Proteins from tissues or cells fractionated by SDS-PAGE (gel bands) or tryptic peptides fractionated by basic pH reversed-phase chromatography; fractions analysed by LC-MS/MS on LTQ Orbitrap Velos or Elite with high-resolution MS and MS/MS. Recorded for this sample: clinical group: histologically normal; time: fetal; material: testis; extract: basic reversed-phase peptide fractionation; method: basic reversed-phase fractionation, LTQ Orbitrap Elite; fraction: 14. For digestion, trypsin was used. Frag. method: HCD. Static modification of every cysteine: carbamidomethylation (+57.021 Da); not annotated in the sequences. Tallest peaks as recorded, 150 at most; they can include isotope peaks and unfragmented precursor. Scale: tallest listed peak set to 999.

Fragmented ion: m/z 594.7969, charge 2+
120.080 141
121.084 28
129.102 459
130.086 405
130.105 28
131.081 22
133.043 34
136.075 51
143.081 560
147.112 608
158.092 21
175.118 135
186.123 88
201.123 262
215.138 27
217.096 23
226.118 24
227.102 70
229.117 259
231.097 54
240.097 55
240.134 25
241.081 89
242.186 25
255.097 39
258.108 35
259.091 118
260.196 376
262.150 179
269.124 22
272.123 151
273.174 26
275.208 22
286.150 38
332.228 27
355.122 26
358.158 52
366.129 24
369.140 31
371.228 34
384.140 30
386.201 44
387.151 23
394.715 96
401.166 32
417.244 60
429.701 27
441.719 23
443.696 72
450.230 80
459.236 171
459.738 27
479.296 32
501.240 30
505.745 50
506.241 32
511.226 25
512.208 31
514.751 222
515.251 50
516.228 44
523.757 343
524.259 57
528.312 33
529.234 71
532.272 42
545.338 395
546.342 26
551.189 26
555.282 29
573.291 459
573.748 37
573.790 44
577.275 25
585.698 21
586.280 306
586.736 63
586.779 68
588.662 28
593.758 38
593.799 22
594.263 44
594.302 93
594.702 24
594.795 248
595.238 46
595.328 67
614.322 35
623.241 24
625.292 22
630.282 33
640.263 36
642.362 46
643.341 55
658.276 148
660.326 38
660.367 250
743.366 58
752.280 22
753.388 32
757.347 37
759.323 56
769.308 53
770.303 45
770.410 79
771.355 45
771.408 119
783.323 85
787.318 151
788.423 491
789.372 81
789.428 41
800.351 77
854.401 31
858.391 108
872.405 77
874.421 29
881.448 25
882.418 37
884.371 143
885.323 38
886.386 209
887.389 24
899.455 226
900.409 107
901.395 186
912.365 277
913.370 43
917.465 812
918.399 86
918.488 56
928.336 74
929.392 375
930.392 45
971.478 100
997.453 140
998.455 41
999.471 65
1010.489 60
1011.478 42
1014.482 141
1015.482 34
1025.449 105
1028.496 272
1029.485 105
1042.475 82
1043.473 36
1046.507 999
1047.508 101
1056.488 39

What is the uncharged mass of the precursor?
First m/z − 1.00728, then × 2: 1187.579 Da.

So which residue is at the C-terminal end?
K, that is, lysine.

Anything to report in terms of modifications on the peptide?
Yep: carbamylation on the N-terminus.

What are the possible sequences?
[+43.0058]-VEEQDREIK
Chance of being right: 0.99

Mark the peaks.
147.112 is y1, 260.196 is y2, 545.338 is y4, 273.174 is y4 2+, 660.367 is y5, 788.423 is y6, 394.715 is y6 2+, 917.465 is y7, 459.236 is y7 2+, 1046.507 is y8, 523.757 is y8 2+, 143.081 is b1, 272.123 is b2, 401.166 is b3, 800.351 is b6, 929.392 is b7, 1042.475 is b8, 129.102 is y1-H2O, 130.086 is y1-NH3, 242.186 is y2-H2O, 371.228 is y3-H2O, 528.312 is y4-NH3, 643.341 is y5-NH3, 770.410 is y6-H2O, 386.201 is y6-NH3 2+, 899.455 is y7-H2O, 450.230 is y7-H2O 2+, 1028.496 is y8-H2O, 1029.485 is y8-NH3, 514.751 is y8-H2O 2+, 783.323 is b6-NH3, 912.365 is b7-NH3, 1025.449 is b8-NH3, 901.395 is a7, 1014.482 is a8, 586.280 is precursor-NH3 2+, 594.795 is precursor 2+, 231.097 is int(EE-CO), 240.097 is int(EQ-H2O), 241.081 is int(EE-H2O), 258.108 is int(EQ), 259.091 is int(EE), 286.150 is int(RE), 369.140 is int(EEQ-H2O), 387.151 is int(EEQ), 529.234 is int(EQDR), 130.105 is y1-H2O isotope, 459.738 is y7 2+ isotope, 515.251 is y8-H2O 2+ isotope, 524.259 is y8 2+ isotope, 546.342 is y4 isotope, 586.779 is precursor-NH3 2+ isotope, 789.428 is y6 isotope, 913.370 is b7-NH3 isotope, 930.392 is b7 isotope, 1015.482 is a8 isotope, 1043.473 is b8 isotope, 1047.508 is y8 isotope